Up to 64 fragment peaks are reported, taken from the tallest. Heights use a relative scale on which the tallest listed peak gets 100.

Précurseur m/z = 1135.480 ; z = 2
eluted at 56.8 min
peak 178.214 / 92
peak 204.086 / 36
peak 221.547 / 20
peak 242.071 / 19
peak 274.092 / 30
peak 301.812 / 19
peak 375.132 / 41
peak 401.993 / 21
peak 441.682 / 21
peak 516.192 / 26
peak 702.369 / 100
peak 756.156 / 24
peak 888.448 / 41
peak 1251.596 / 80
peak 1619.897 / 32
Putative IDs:
- VC(+57.02)DEPSSEDPHEWPEDITK, 60%
Neutral mass: 2268.945 Da
Matched peaks: 375.132 is b3, 516.192 is PSSED internal, 702.369 is y6, 888.448 is y7, 1251.596 is y10

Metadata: Species of origin: Homo sapiens. Conditions of this sample: material: retinal pigment epithelium, organelle-enriched fraction; clinical group: early AMD (Minnesota Grading System stage 2). The proteins underwent trypsin digestion. Instrument | Orbitrap Fusion Lumos.